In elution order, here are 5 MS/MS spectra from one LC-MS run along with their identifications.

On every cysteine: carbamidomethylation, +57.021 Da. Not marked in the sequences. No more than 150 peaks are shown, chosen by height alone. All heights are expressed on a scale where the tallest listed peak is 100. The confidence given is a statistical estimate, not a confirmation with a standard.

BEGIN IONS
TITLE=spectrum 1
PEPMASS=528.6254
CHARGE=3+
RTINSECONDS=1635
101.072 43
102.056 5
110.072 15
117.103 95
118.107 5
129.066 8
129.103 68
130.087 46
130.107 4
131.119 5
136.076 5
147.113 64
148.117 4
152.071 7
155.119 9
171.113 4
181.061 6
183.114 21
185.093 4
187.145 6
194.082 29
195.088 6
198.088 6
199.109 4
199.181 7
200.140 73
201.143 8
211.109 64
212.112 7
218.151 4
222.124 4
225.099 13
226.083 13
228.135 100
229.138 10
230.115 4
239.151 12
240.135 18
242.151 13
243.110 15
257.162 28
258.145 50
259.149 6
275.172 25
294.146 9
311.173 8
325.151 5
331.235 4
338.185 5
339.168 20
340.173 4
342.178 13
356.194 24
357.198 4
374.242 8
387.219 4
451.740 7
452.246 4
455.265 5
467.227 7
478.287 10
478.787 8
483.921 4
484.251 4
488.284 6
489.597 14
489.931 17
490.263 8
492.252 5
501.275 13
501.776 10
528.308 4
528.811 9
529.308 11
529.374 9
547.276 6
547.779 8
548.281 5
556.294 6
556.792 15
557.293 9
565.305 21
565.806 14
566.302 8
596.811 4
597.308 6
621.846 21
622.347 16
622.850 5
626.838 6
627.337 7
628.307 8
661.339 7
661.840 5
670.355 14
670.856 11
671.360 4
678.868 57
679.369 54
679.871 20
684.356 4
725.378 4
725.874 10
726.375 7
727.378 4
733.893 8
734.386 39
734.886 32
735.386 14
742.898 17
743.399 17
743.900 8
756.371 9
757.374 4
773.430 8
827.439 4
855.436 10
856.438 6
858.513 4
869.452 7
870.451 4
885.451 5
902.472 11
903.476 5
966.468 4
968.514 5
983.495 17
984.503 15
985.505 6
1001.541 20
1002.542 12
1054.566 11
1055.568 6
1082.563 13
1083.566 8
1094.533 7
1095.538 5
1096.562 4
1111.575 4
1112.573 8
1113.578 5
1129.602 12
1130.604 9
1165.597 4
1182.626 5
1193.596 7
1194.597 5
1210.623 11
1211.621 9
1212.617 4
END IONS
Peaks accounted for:
m/z 147.11: y1
m/z 275.17: y2
m/z 374.24: y3
m/z 488.28: y4
m/z 773.43: y6
m/z 387.22: y6^2
m/z 902.47: y7
m/z 451.74: y7^2
m/z 1001.54: y8
m/z 501.28: y8^2
m/z 1129.60: y9
m/z 565.31: y9^2
m/z 621.85: y10^2
m/z 678.87: y11^2
m/z 742.90: y12^2
m/z 228.14: b2
m/z 342.18: b3
m/z 455.27: b4
m/z 1210.62: b10
m/z 129.10: y1-H2O
m/z 130.09: y1-NH3
m/z 257.16: y2-H2O
m/z 258.15: y2-NH3
m/z 885.45: y7-NH3
m/z 1112.57: y9-NH3
m/z 556.29: y9-H2O^2
m/z 556.79: y9-NH3^2
m/z 670.36: y11-NH3^2
m/z 733.89: y12-H2O^2
m/z 734.39: y12-NH3^2
m/z 211.11: b2-NH3
m/z 325.15: b3-NH3
m/z 1193.60: b10-NH3
m/z 596.81: b10-H2O^2
m/z 200.14: a2
m/z 1182.63: a10
m/z 242.15: internal-LQ
m/z 243.11: internal-QN
m/z 356.19: internal-QNL
m/z 484.25: internal-QNLQ
m/z 101.07: Q immonium
m/z 102.06: E immonium
m/z 130.11: y1-H2O iso1
m/z 148.12: y1 iso1
m/z 201.14: a2 iso1
m/z 212.11: b2-NH3 iso1
m/z 229.14: b2 iso1
m/z 259.15: y2-NH3 iso1
m/z 357.20: internal-QNL iso1
m/z 452.25: y7^2 iso1
m/z 501.78: y8^2 iso1
m/z 557.29: y9-NH3^2 iso1
m/z 565.81: y9^2 iso1
m/z 597.31: b10-H2O^2 iso1
m/z 622.35: y10^2 iso1
m/z 622.85: y10^2 iso2
m/z 670.86: y11-NH3^2 iso1
m/z 671.36: y11-NH3^2 iso2
m/z 679.37: y11^2 iso1
m/z 679.87: y11^2 iso2
m/z 734.89: y12-NH3^2 iso1
m/z 735.39: y12-NH3^2 iso2
m/z 743.40: y12^2 iso1
m/z 743.90: y12^2 iso2
m/z 903.48: y7 iso1
m/z 1002.54: y8 iso1
m/z 1113.58: y9-NH3 iso1
m/z 1130.60: y9 iso1
m/z 1194.60: b10-NH3 iso1
m/z 1211.62: b10 iso1
m/z 1212.62: b10 iso2
Peptide: VQNLQVERENVQK
Est. probability: 99%
Theoretical neutral mass: 1582.8427 Da; Matched intensity: 64%; Protein's organism: Homo sapiens; Measured neutral mass: 1582.854 Da; Residues the ladder does not order: R8-E9

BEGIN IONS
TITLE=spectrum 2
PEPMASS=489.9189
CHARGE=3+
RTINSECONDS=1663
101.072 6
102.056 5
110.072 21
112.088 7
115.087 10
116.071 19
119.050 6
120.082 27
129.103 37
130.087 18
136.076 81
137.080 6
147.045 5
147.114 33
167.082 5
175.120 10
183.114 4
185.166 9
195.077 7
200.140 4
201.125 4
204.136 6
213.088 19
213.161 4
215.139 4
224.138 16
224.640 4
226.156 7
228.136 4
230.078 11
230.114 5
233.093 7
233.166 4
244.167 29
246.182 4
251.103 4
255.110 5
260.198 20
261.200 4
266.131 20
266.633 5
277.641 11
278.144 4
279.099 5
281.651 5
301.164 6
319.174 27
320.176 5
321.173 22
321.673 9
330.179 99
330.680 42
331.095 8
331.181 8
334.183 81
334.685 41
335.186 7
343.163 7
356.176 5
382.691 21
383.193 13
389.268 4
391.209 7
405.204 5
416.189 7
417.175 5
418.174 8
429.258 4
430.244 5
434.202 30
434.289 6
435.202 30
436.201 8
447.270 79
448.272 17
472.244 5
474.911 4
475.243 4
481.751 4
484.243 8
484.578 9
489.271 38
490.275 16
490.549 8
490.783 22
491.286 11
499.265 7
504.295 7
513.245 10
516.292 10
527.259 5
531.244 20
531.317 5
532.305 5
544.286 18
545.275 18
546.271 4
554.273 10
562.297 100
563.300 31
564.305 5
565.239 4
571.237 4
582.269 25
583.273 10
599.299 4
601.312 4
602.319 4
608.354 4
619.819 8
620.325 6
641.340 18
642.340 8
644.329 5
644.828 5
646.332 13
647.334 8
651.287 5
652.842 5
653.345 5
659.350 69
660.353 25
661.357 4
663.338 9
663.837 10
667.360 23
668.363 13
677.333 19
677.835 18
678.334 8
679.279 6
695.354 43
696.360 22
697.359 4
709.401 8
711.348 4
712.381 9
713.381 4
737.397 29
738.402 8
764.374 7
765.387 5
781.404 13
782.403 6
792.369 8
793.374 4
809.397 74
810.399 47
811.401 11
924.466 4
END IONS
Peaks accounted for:
m/z 147.11: y1
m/z 447.27: y4
m/z 224.14: y4^2
m/z 562.30: y5
m/z 281.65: y5^2
m/z 659.35: y6
m/z 330.18: y6^2
m/z 652.84: y11^2
m/z 279.10: b2
m/z 435.20: b3
m/z 582.27: b4
m/z 695.35: b5
m/z 809.40: b6
m/z 405.20: b6^2
m/z 129.10: y1-H2O
m/z 130.09: y1-NH3
m/z 429.26: y4-H2O
m/z 430.24: y4-NH3
m/z 544.29: y5-H2O
m/z 545.28: y5-NH3
m/z 641.34: y6-H2O
m/z 321.17: y6-H2O^2
m/z 644.33: y11-NH3^2
m/z 418.17: b3-NH3
m/z 565.24: b4-NH3
m/z 792.37: b6-NH3
m/z 531.24: b9-NH3^2
m/z 251.10: a2
m/z 554.27: a4
m/z 667.36: a5
m/z 781.40: a6
m/z 484.24: precursor-NH3^3
m/z 200.14: internal-LN-CO
m/z 213.09: internal-PN[Deamidated]
m/z 228.14: internal-LN
m/z 301.16: internal-GSR
m/z 416.19: internal-N[Deamidated]GSR
m/z 513.25: internal-PN[Deamidated]GSR
m/z 112.09: R-NH3 immonium
m/z 120.08: F immonium
m/z 136.08: Y immonium
m/z 137.08: Y immonium iso1
m/z 224.64: y4^2 iso1
m/z 321.67: y6-H2O^2 iso1
m/z 330.68: y6^2 iso1
m/z 331.18: y6^2 iso2
m/z 436.20: b3 iso1
m/z 448.27: y4 iso1
m/z 484.58: precursor-NH3^3 iso1
m/z 563.30: y5 iso1
m/z 564.31: y5 iso2
m/z 583.27: b4 iso1
m/z 642.34: y6-H2O iso1
m/z 644.83: y11-NH3^2 iso1
m/z 653.35: y11^2 iso1
m/z 660.35: y6 iso1
m/z 661.36: y6 iso2
m/z 668.36: a5 iso1
m/z 696.36: b5 iso1
m/z 697.36: b5 iso2
m/z 782.40: a6 iso1
m/z 793.37: b6-NH3 iso1
m/z 810.40: b6 iso1
m/z 811.40: b6 iso2
Peptide: YDRFLNPN[Deamidated]GSRK
Est. probability: 99%
Theoretical neutral mass: 1466.7266 Da; Matched intensity: 59%; Protein's organism: Homo sapiens; Measured neutral mass: 1466.735 Da; Residues the ladder does not order: G9-R11

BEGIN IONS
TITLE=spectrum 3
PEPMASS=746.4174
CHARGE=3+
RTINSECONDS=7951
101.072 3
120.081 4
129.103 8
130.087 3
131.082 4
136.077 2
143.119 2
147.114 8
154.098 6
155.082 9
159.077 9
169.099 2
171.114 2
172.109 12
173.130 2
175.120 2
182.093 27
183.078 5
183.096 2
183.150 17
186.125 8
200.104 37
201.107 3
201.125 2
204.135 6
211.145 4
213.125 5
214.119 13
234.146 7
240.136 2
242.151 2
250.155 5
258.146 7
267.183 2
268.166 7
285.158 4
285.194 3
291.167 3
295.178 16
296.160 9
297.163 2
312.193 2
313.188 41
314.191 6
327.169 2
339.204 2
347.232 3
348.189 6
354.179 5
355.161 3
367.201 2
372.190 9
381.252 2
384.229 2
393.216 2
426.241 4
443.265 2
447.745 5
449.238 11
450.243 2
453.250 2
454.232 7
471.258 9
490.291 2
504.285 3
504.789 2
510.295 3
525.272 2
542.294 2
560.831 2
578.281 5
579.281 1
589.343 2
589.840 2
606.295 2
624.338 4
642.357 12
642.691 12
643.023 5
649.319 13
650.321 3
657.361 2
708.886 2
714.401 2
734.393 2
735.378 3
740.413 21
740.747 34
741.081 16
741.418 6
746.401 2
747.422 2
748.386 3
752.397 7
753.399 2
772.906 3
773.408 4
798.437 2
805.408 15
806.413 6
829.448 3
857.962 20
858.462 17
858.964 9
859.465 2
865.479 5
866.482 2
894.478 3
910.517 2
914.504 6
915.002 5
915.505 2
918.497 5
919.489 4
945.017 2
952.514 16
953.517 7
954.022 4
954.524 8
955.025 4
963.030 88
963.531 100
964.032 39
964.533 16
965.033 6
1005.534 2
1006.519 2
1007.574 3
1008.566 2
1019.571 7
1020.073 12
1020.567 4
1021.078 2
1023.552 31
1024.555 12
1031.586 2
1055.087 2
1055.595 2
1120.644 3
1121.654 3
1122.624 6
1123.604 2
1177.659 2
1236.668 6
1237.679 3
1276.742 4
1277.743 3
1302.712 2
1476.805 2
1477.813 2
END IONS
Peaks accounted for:
m/z 147.11: y1
m/z 204.14: y2
m/z 291.17: y3
m/z 348.19: y4
m/z 449.24: y5
m/z 578.28: y6
m/z 649.32: y7
m/z 748.39: y8
m/z 805.41: y9
m/z 918.50: y10
m/z 1031.59: y11
m/z 1302.71: y13
m/z 708.89: y14^2
m/z 772.91: y15^2
m/z 829.45: y16^2
m/z 857.96: y17^2
m/z 914.50: y18^2
m/z 963.03: y19^2
m/z 642.36: y19^3
m/z 1019.57: y20^2
m/z 1055.09: y21^2
m/z 200.10: b2
m/z 313.19: b3
m/z 129.10: y1-H2O
m/z 130.09: y1-NH3
m/z 186.13: y2-H2O
m/z 954.52: y19-NH3^2
m/z 182.09: b2-H2O
m/z 183.08: b2-NH3
m/z 295.18: b3-H2O
m/z 296.16: b3-NH3
m/z 393.22: b4-NH3
m/z 101.07: a1
m/z 172.11: a2
m/z 285.19: a3
m/z 740.41: precursor-H2O^3
m/z 740.75: precursor-NH3^3
m/z 131.08: internal-TG-CO
m/z 143.12: internal-IG-CO
m/z 159.08: internal-TG
m/z 171.11: internal-IG
m/z 183.15: internal-IP-CO
m/z 211.15: internal-IP
m/z 242.15: internal-LQ
m/z 268.17: internal-PIG
m/z 381.25: internal-IPIG
m/z 183.10: b2-H2O iso1
m/z 201.11: b2 iso1
m/z 297.16: b3-NH3 iso1
m/z 314.19: b3 iso1
m/z 450.24: y5 iso1
m/z 579.28: y6 iso1
m/z 642.69: y19^3 iso1
m/z 643.02: y19^3 iso2
m/z 650.32: y7 iso1
m/z 741.08: precursor-NH3^3 iso1
m/z 741.42: precursor-NH3^3 iso2
m/z 773.41: y15^2 iso1
m/z 806.41: y9 iso1
m/z 858.46: y17^2 iso1
m/z 858.96: y17^2 iso2
m/z 859.47: y17^2 iso3
m/z 915.00: y18^2 iso1
m/z 915.51: y18^2 iso2
m/z 955.03: y19-NH3^2 iso1
m/z 963.53: y19^2 iso1
m/z 964.03: y19^2 iso2
m/z 964.53: y19^2 iso3
m/z 1020.07: y20^2 iso1
m/z 1020.57: y20^2 iso2
m/z 1055.60: y21^2 iso1
Peptide: QAIPIGLQNRDIIGVAETGSGK
Est. probability: 99%
Theoretical neutral mass: 2236.2175 Da; Matched intensity: 71%; Protein's organism: Homo sapiens; Measured neutral mass: 2236.230 Da; Residues the ladder does not order: R10-D11

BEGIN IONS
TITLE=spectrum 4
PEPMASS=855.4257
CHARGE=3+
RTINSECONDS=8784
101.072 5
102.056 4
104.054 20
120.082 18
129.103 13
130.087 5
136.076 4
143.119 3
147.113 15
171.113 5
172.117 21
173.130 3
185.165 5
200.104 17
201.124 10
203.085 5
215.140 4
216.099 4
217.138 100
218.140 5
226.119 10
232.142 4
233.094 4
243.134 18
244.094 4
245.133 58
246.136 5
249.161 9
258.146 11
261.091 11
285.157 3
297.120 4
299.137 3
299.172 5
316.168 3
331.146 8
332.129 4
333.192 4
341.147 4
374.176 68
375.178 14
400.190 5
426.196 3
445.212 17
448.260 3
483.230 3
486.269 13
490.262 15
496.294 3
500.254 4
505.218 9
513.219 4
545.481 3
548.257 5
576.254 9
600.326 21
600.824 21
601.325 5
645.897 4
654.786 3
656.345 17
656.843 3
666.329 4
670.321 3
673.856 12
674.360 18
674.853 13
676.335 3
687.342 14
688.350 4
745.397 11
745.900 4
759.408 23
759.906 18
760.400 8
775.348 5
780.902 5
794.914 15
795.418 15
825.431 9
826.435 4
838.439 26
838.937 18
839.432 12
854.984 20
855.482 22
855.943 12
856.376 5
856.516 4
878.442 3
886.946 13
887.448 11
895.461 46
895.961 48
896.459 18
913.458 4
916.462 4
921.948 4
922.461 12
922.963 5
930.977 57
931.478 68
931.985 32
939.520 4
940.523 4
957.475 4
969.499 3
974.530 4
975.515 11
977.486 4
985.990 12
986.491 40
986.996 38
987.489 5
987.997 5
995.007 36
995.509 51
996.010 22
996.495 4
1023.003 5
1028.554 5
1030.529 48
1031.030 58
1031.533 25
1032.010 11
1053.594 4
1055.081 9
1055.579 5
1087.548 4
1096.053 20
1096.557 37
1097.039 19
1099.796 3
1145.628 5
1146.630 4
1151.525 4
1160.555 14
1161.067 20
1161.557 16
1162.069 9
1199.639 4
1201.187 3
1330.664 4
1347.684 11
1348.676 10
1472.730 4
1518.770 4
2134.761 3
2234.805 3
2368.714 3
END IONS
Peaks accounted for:
m/z 147.11: y1
m/z 490.26: y4
m/z 975.52: y8
m/z 1145.63: y10
m/z 1347.68: y12
m/z 674.36: y12^2
m/z 759.41: y14^2
m/z 794.91: y15^2
m/z 838.44: y16^2
m/z 895.46: y17^2
m/z 930.98: y18^2
m/z 995.01: y19^2
m/z 1030.53: y20^2
m/z 1096.05: y21^2
m/z 1160.56: y22^2
m/z 245.13: b2
m/z 374.18: b3
m/z 505.22: b4
m/z 576.25: b5
m/z 775.35: b7
m/z 129.10: y1-H2O
m/z 130.09: y1-NH3
m/z 258.15: y2-NH3
m/z 1330.66: y12-NH3
m/z 886.95: y17-NH3^2
m/z 922.46: y18-NH3^2
m/z 985.99: y19-H2O^2
m/z 986.49: y19-NH3^2
m/z 1087.55: y21-NH3^2
m/z 217.14: a2
m/z 548.26: a5
m/z 143.12: internal-GI-CO
m/z 171.11: internal-GI
m/z 173.13: internal-IS-CO
m/z 200.10: internal-AQ
m/z 201.12: internal-IS
m/z 203.09: internal-MA
m/z 215.14: internal-LE-CO
m/z 216.10: internal-TN
m/z 233.09: internal-EM-CO
m/z 243.13: internal-LE
m/z 261.09: internal-EM
m/z 331.15: internal-MAQ
m/z 332.13: internal-EMA
m/z 445.21: internal-LEMA
m/z 486.27: internal-SRLE
m/z 101.07: Q immonium
m/z 102.06: E immonium
m/z 104.05: M immonium
m/z 218.14: a2 iso1
m/z 246.14: b2 iso1
m/z 375.18: b3 iso1
m/z 759.91: y14^2 iso1
m/z 795.42: y15^2 iso1
m/z 838.94: y16^2 iso1
m/z 839.43: y16^2 iso2
m/z 887.45: y17-NH3^2 iso1
m/z 895.96: y17^2 iso1
m/z 896.46: y17^2 iso2
m/z 922.96: y18-NH3^2 iso1
m/z 931.48: y18^2 iso1
m/z 931.99: y18^2 iso2
m/z 987.00: y19-NH3^2 iso1
m/z 987.49: y19-NH3^2 iso2
m/z 988.00: y19-NH3^2 iso3
m/z 995.51: y19^2 iso1
m/z 996.01: y19^2 iso2
m/z 1031.03: y20^2 iso1
m/z 1031.53: y20^2 iso2
m/z 1096.56: y21^2 iso1
m/z 1146.63: y10 iso1
m/z 1348.68: y12 iso1
Peptide: MLEMAQANSAGISDAVSRLETNQK
Est. probability: 99%
Theoretical neutral mass: 2563.2370 Da; Matched intensity: 72%; Protein's organism: Homo sapiens; Measured neutral mass: 2563.255 Da; Residues the ladder does not order: M1-L2, G11-I12, S13-D14, A15-V16, S17-E20, T21-Q23

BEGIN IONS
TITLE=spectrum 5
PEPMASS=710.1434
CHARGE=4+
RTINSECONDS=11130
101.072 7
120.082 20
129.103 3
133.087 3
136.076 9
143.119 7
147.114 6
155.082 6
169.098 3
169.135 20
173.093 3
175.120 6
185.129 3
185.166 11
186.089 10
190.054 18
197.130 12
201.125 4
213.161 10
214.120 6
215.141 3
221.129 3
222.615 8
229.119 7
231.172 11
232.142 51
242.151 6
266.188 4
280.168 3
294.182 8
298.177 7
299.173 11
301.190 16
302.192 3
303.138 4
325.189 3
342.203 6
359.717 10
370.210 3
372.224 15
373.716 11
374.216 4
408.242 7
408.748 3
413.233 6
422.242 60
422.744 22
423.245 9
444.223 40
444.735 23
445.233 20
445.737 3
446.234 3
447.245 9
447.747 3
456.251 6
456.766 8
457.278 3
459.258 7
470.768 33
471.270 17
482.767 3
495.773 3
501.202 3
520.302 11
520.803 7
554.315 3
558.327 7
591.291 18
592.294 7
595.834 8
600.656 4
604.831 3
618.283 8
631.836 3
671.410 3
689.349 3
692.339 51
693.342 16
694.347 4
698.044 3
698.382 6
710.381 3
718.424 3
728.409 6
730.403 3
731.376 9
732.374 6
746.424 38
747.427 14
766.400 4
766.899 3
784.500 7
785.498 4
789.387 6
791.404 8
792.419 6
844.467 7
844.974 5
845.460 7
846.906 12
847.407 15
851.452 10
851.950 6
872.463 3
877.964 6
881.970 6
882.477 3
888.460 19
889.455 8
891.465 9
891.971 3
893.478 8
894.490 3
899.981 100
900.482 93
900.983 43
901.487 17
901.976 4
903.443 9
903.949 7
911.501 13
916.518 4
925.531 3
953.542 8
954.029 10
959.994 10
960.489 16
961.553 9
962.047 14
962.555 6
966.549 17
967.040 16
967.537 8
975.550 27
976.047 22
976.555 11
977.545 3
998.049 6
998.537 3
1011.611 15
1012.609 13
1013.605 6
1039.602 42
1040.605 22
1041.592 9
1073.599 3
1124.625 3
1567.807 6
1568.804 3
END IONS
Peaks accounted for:
m/z 175.12: y1
m/z 232.14: y2
m/z 444.22: y4
m/z 222.62: y4^2
m/z 591.29: y5
m/z 692.34: y6
m/z 791.40: y7
m/z 888.46: y8
m/z 444.74: y8^2
m/z 766.40: y14^2
m/z 851.45: y16^2
m/z 899.98: y17^2
m/z 998.05: y19^2
m/z 698.04: y20^3
m/z 746.42: b6
m/z 373.72: b6^2
m/z 422.24: b7^2
m/z 470.77: b8^2
m/z 1039.60: b9
m/z 520.30: b9^2
m/z 975.55: b18^2
m/z 891.47: y17-NH3^2
m/z 728.41: b6-H2O
m/z 413.23: b7-H2O^2
m/z 916.52: b17-NH3^2
m/z 966.55: b18-H2O^2
m/z 173.09: a2
m/z 718.42: a6
m/z 1011.61: a9
m/z 155.08: internal-PG
m/z 169.14: internal-PV-CO
m/z 185.13: internal-AL
m/z 197.13: internal-PV
m/z 201.13: internal-LS
m/z 280.17: internal-TPV-H2O
m/z 294.18: internal-PPV
m/z 298.18: internal-TPV
m/z 325.19: internal-PGIG
m/z 120.08: F immonium
m/z 136.08: Y immonium
m/z 374.22: b6^2 iso1
m/z 422.74: b7^2 iso1
m/z 423.25: b7^2 iso2
m/z 445.23: y8^2 iso1
m/z 445.74: y8^2 iso2
m/z 471.27: b8^2 iso1
m/z 520.80: b9^2 iso1
m/z 592.29: y5 iso1
m/z 693.34: y6 iso1
m/z 694.35: y6 iso2
m/z 698.38: y20^3 iso1
m/z 747.43: b6 iso1
m/z 766.90: y14^2 iso1
m/z 851.95: y16^2 iso1
m/z 891.97: y17-NH3^2 iso1
m/z 900.48: y17^2 iso1
m/z 900.98: y17^2 iso2
m/z 901.49: y17^2 iso3
m/z 976.05: b18^2 iso1
m/z 976.56: b18^2 iso2
m/z 1012.61: a9 iso1
m/z 1013.61: a9 iso2
m/z 1040.61: b9 iso1
Peptide: EALRLYPPVPGIGRELSTPVTFPDGR
Est. probability: 99%
Theoretical neutral mass: 2836.5236 Da; Matched intensity: 65%; Measured neutral mass: 2836.544 Da; Residues the ladder does not order: E1-Y6, G11-I12, G13-T18, P23-D24

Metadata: The sample under study is from Homo sapiens. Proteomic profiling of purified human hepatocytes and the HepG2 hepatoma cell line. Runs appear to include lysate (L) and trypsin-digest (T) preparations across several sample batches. Conditions of this sample: method: Q Exactive, LC-MS/MS. Proteolysis was carried out with trypsin. Dissociation method: HCD.